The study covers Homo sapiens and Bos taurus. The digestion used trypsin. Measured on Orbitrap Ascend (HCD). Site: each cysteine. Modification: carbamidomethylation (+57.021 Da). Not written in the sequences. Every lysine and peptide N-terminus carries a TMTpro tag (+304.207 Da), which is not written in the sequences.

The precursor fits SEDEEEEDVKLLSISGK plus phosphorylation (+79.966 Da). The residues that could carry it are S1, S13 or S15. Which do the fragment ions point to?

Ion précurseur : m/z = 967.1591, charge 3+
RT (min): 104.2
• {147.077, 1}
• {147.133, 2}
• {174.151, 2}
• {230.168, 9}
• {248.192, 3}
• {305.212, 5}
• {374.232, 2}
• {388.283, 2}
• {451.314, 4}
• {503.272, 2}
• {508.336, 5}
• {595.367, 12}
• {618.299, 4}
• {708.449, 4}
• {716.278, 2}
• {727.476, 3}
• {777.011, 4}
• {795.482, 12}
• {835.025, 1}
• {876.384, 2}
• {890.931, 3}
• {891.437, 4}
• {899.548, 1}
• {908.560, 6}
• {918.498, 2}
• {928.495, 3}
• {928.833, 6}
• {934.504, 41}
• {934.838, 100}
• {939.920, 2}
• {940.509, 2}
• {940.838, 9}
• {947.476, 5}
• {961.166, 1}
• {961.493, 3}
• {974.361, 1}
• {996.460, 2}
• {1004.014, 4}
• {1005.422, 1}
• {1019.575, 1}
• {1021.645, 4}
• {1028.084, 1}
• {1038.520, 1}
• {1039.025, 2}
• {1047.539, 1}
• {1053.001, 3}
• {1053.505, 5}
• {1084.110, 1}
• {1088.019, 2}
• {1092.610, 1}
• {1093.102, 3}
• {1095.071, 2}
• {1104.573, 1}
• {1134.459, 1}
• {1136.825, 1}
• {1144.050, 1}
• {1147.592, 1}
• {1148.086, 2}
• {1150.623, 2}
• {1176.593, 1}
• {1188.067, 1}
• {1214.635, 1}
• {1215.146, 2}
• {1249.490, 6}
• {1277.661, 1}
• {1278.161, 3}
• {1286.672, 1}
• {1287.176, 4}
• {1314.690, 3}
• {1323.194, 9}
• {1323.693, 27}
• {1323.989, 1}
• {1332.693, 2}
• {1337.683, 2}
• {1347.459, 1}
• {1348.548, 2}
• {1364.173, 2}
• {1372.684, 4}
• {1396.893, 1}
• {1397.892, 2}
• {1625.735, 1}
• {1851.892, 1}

The residue carrying it is S1: S[Phospho]EDEEEEDVKLLSISGK. S1 accounts for y9++ at 777.011, y5 at 795.482 and y6 at 908.560, which S13 cannot do. Agreement with y3 at 595.367, y5 at 795.482 and y6 at 908.560 is found for S1 but not for S15.

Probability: 0.99
Annotated peaks: 934.838 prec-H3PO4+++ M+1 | 934.504 prec-H3PO4+++ | 595.367 y3 | 795.482 y5 | 908.560 y6 | 1249.490 b8-H3PO4 | 305.212 whole tag | 947.476 b11-H3PO4++ | 1053.505 b12++ M+1 | 508.336 y2 | 1004.014 b12-H3PO4++ | 777.011 y9++ | 1021.645 y7 | 891.437 b10-H3PO4++ M+1 | 618.299 b3-H3PO4 | 708.449 y4 | 451.314 y1 | 1093.102 y14++ M+1 | 961.493 prec-NH3+++ | 890.931 b10-H3PO4++ | 1053.001 b12++ | 727.476 y8++ | 1148.086 b15-H3PO4++ M+1 | 996.460 b11++ | 716.278 b3 | 1215.146 y16++ M+1 | 1348.548 b9-H3PO4 | 939.920 b10++ | 876.384 b5-H3PO4 | 503.272 b2-H3PO4 | 1092.610 y14++ | 1188.067 b15-NH3++ | 1005.422 b6-H3PO4 | 1347.459 b8 | 1147.592 b15-H3PO4++ | 1144.050 b14-H2O++ | 1028.084 y13++ | 1214.635 y16++ | 961.166 prec-H2O+++ | 1019.575 y13-NH3++ | 1134.459 b7-H3PO4 | 974.361 b5